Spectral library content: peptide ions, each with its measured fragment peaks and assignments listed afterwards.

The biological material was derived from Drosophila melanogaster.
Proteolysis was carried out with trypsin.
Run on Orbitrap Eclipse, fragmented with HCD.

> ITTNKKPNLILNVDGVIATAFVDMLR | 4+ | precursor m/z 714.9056
171.138, 1.000 / 173.080, 0.030 / 175.119, 0.049 = y1+ /
177.112, 0.077 / 186.123, 0.024 = internal NV-CO / 187.144, 0.045 = a2+ /
195.122, 0.031 / 199.097, 0.025 / 214.118, 0.040 = internal NV /
215.139, 0.081 = b2+ / 216.098, 0.029 = internal TN / 225.185, 0.708 /
226.118, 0.055 / 227.200, 0.416 / 228.134, 0.043 = internal NL /
242.184, 0.026 / 268.166, 0.061 / 287.149, 0.026 /
288.203, 0.024 = y2+ / 295.227, 0.025 / 298.177, 0.033 = b3-H2O+ /
305.159, 0.023 / 327.202, 0.031 = internal LNV / 419.244, 0.123 = y3+ /
438.271, 0.026 = internal PNLI / 499.274, 0.050 / 503.261, 0.031 = y9-H2O++ /
534.270, 0.186 = y4+ / 605.252, 0.024 / 618.885, 0.036 = b11++ /
633.338, 0.211 = y5+ / 639.128, 0.037 / 675.907, 0.081 = b12++ /
679.425, 0.060 / 686.417, 0.031 = b6+ / 704.396, 0.033 /
725.437, 0.041 = b13++ / 753.387, 0.047 / 753.932, 0.023 /
754.931, 0.031 / 780.405, 0.467 = y6+ / 782.955, 0.071 = b14++ /
793.449, 0.026 / 797.468, 0.024 / 802.957, 0.035 = b15-NH3++ /
803.453, 0.042 = b15-NH3++ isotope / 804.457, 0.049 / 811.465, 0.358 = b15++ /
838.500, 0.027 / 846.999, 0.065 / 851.441, 0.207 = y7+ /
851.999, 0.037 = b16-H2O++ / 860.999, 0.259 = b16++ / 888.863, 0.023 /
916.870, 0.026 / 952.489, 0.333 = y8+ / 994.575, 0.024 = b19-H2O++ /
1005.514, 0.082 = y9-H2O+ / 1010.589, 0.037 = b9+ / 1023.525, 0.328 = y9+ /
1118.599, 0.073 = y10-H2O+ / 1123.676, 0.040 = b10+ / 1136.610, 0.070 = y10+ /
1236.758, 0.026 = b11+
Certainty: 99%

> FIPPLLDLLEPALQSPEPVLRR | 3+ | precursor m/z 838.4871
171.138, 0.119 / 175.118, 0.054 = y1+ / 183.149, 0.056 = internal IP-CO /
190.122, 0.020 / 195.112, 0.019 = internal PP / 197.128, 0.020 = internal PV /
209.726, 0.017 / 211.144, 0.046 = internal IP / 233.164, 0.127 = a2+ /
242.149, 0.030 = internal LQ / 261.159, 0.040 = b2+ / 272.553, 0.023 /
308.197, 0.041 = internal IPP / 323.258, 0.050 / 342.201, 0.025 = internal LLD /
349.915, 0.018 / 403.200, 0.032 / 404.585, 0.020 /
421.280, 0.028 = internal IPPL / 433.763, 0.022 = y7++ / 439.254, 0.029 = internal PLLD /
536.311, 0.030 / 681.894, 0.138 = y12++ / 682.451, 0.018 /
692.370, 0.031 / 719.418, 0.062 = y19+++ / 737.918, 0.021 /
746.415, 0.041 = y13++ / 751.769, 1.000 = y20+++ / 794.461, 0.019 /
802.959, 0.084 = y14++ / 849.490, 0.024 = y7-NH3+ / 859.498, 0.114 = y15++ /
890.519, 0.047 / 891.517, 0.094 / 904.520, 0.024 /
917.013, 0.171 = y16++ / 928.852, 0.023 / 937.527, 0.024 /
971.872, 0.023 / 972.546, 0.022 / 973.556, 0.138 = y17++ /
984.543, 0.023 / 1030.094, 0.085 = y18++ / 1036.918, 0.039 /
1059.599, 0.034 / 1078.622, 0.166 = y19++ / 1112.628, 0.037 /
1113.617, 0.024 / 1127.149, 0.290 = y20++ / 1300.746, 0.022 /
1345.762, 0.025 = y12-NH3+
Certainty: 99%

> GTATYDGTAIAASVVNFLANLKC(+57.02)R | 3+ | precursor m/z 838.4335
159.076, 0.159 = b2+ / 159.092, 0.181 / 167.081, 0.232 /
173.092, 0.217 = internal TA / 173.128, 0.118 / 175.119, 0.181 = y1+ /
177.112, 0.589 / 187.133, 0.522 / 201.123, 0.120 /
211.144, 0.141 / 212.103, 0.826 = b3-H2O+ / 228.135, 0.135 = internal NL /
230.113, 0.140 = b3+ / 237.123, 0.249 / 256.092, 0.122 /
269.124, 0.119 / 275.186, 0.252 / 285.156, 0.124 /
286.140, 0.194 / 297.155, 0.132 / 313.151, 0.461 = b4-H2O+ /
327.130, 0.134 / 330.143, 0.141 / 331.161, 0.304 = b4+ /
335.149, 0.252 = y2+ / 345.139, 0.123 = internal DGTA / 349.209, 0.136 /
380.146, 0.140 = internal TYD / 463.245, 0.147 = y3+ / 476.214, 0.195 = b5-H2O+ /
576.328, 0.118 = y4+ / 591.240, 0.210 = b6-H2O+ / 615.334, 0.256 /
617.840, 0.126 = y10++ / 650.348, 0.135 / 690.372, 0.281 = y5+ /
710.885, 0.136 = y12++ / 746.406, 0.377 = y13++ / 761.407, 0.679 = y6+ /
764.892, 0.120 / 781.926, 0.719 = y14++ / 821.509, 0.126 /
828.945, 0.123 / 864.462, 0.219 / 873.985, 0.362 = y16++ /
874.489, 0.852 = y7+ / 924.512, 0.197 = y17++ / 945.512, 0.131 /
953.019, 0.345 = y18++ / 1002.032, 0.228 / 1010.531, 0.702 = y19++ /
1021.557, 0.414 = y8+ / 1079.564, 0.120 / 1092.068, 0.355 = y20++ /
1118.573, 0.197 = y9-NH3+ / 1135.601, 1.000 = y9+ / 1143.091, 0.152 /
1217.623, 0.139 / 1234.668, 0.980 = y10+ / 1333.733, 0.438 = y11+ /
1420.770, 0.723 = y12+ / 1491.809, 0.628 = y13+ / 1562.842, 0.877 = y14+ /
1675.929, 0.122 = y15+
Certainty: 99%

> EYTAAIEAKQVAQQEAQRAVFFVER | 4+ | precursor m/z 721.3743
157.097, 0.122 / 175.097, 0.213 / 175.119, 0.149 = y1+ /
177.112, 1.000 / 195.123, 0.169 / 199.097, 0.100 /
200.139, 0.207 / 221.138, 0.175 / 239.149, 0.243 /
243.123, 0.132 / 247.108, 0.149 / 265.119, 0.375 = a2+ /
275.103, 0.103 = b2-H2O+ / 283.176, 0.245 / 287.150, 0.128 /
327.202, 0.179 / 331.176, 0.112 / 358.140, 0.157 /
371.229, 0.132 / 375.202, 0.122 / 376.151, 0.202 = b3-H2O+ /
401.182, 0.106 / 419.228, 0.120 / 429.177, 0.163 /
447.188, 0.212 = b4-H2O+ / 463.259, 0.166 / 485.284, 0.127 /
486.304, 0.144 / 518.225, 0.146 = b5-H2O+ / 676.360, 0.100 = y11++ /
686.420, 0.236 / 699.642, 0.131 / 699.894, 0.242 /
700.144, 0.226 / 702.380, 0.103 = y18+++ / 702.715, 0.156 = y18+++ isotope /
717.396, 0.148 / 717.646, 0.120 / 739.392, 0.122 /
740.391, 0.234 = y12++ / 742.446, 0.185 / 745.395, 0.112 = y19+++ /
773.410, 0.109 / 783.089, 0.206 = y20+++ / 799.504, 0.107 /
804.419, 0.220 = y13++ / 806.768, 0.223 = y21+++ / 821.961, 0.101 /
830.448, 0.171 = y22+++ / 839.937, 0.535 = y14++ / 840.438, 0.601 = y14++ isotope /
844.445, 0.107 / 844.697, 0.141 / 862.156, 0.259 /
864.130, 0.187 = y23+++ / 889.473, 0.425 = y15++ / 900.170, 0.371 /
908.997, 0.523 / 953.503, 0.499 = y16++ / 965.537, 0.220 /
1017.547, 0.165 = y17++ / 1021.568, 0.153 / 1053.066, 0.204 = y18++ /
1117.589, 0.213 = y19++
Certainty: 99%